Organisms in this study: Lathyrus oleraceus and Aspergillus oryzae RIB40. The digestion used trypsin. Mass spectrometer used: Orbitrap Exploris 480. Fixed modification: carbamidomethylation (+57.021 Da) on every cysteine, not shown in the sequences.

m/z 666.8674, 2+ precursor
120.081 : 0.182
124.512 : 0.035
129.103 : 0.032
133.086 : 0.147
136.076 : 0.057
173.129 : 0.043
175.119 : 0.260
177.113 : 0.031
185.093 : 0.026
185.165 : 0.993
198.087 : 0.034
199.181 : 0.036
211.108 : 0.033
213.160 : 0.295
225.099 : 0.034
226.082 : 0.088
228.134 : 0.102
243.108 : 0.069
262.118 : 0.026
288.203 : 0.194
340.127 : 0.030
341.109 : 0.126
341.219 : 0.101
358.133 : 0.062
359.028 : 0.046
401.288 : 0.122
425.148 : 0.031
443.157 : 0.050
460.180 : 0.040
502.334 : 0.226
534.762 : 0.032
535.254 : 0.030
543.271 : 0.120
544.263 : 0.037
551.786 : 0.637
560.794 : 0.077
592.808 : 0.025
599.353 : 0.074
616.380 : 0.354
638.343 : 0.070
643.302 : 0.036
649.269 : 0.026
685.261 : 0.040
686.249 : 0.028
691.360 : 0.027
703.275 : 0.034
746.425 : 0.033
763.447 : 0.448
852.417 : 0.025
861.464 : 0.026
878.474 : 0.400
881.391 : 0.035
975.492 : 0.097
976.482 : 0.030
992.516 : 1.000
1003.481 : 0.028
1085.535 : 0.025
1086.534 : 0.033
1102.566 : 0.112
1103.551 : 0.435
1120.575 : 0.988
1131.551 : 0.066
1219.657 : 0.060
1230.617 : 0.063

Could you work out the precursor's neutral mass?
It comes to 1331.720 Da, via (m/z − 1.00728) × 2.

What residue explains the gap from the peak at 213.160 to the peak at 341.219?
The spacing comes out at 128.059. That corresponds to glutamine (Q), residue mass 128.059.

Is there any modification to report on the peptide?
No, nothing to report.

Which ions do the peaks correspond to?
175.119 -> y1; 288.203 -> y2; 401.288 -> y3; 502.334 -> y4; 616.380 -> y5; 763.447 -> y6; 878.474 -> y7; 992.516 -> y8; 1120.575 -> y9; 560.794 -> y9^2; 213.160 -> b2; 341.219 -> b3; 599.353 -> y5-NH3; 746.425 -> y6-NH3; 975.492 -> y8-NH3; 1102.566 -> y9-H2O; 1103.551 -> y9-NH3; 551.786 -> y9-H2O^2; 185.165 -> a2; 228.134 -> int VQ; 243.108 -> int QN; 262.118 -> int FN; 358.133 -> int QND; 120.081 -> imm F

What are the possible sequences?
LVQNDFNTLLR
ID confidence: 0.99

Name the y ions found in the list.
y1, y2, y3, y4, y5, y6, y7, y8 and y9.

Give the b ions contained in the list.
b2 and b3.

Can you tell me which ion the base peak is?
Peak m/z 992.516 -> y8: the last 8 residues (NDFNTLLR), charge 1+.